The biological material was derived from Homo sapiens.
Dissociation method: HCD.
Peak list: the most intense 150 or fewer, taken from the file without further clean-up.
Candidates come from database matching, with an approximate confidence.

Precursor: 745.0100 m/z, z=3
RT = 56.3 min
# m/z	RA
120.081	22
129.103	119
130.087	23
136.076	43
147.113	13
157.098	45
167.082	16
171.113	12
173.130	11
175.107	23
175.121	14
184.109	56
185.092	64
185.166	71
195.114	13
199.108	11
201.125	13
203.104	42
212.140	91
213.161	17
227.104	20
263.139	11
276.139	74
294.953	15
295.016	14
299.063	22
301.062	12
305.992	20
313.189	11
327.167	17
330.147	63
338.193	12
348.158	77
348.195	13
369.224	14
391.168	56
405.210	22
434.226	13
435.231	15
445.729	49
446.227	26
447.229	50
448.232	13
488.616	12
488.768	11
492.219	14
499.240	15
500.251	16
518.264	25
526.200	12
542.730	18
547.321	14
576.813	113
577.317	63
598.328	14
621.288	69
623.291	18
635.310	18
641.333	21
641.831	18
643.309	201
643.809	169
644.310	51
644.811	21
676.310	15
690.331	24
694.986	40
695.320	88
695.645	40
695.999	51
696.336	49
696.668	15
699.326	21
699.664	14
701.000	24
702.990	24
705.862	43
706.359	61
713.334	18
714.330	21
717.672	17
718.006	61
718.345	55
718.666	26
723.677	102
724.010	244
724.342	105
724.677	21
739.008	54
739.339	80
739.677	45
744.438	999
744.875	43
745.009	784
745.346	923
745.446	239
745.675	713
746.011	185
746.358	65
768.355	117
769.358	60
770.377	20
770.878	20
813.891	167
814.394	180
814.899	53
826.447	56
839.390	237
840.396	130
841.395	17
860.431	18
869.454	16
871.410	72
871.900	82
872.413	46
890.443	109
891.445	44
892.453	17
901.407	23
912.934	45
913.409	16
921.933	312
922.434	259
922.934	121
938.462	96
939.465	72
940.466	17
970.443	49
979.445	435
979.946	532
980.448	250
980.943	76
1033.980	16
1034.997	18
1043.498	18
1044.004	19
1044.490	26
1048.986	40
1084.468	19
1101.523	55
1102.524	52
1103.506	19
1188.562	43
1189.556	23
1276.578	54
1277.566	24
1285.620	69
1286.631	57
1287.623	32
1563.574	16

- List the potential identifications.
  M(ox)KDTDSEEEIREAFRVFD [firm, 99%]

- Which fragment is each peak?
  y9^2 (576.813), y10^2 (641.333), y11^2 (705.862), y12^2 (770.377), y13^2 (813.891), y14^2 (871.410), y15^2 (921.933), y16^2 (979.445), y17^2 (1043.498), y17^3 (695.999), b2 (276.139), b3 (391.168), b4 (492.219), y15-18^2 (912.934), y15-17^2 (913.409), y16-18^2 (970.443), y17-17^2 (1034.997), b2-64 (212.140), b3-64 (327.167), parent-64^3 (723.677), parent-18^3 (739.008), parent-17^3 (739.339), parent^3 (745.009), internal-EAF-18 (330.147), internal-EAF (348.158), Imm-F (120.081), y9^2 M+1 (577.317), y10^2 M+1 (641.831), y17^3 M+1 (696.336), y17^3 M+2 (696.668), y11^2 M+1 (706.359), parent-64^3 M+1 (724.010), parent-64^3 M+2 (724.342), parent-64^3 M+3 (724.677), parent-17^3 M+1 (739.677), parent^3 M+1 (745.346), parent^3 M+2 (745.675), parent^3 M+3 (746.011), y12^2 M+1 (770.878), y13^2 M+1 (814.394), y13^2 M+2 (814.899), y15^2 M+1 (922.434), y15^2 M+2 (922.934), y16^2 M+1 (979.946), y16^2 M+2 (980.448), y16^2 M+3 (980.943), y17^2 M+1 (1044.004)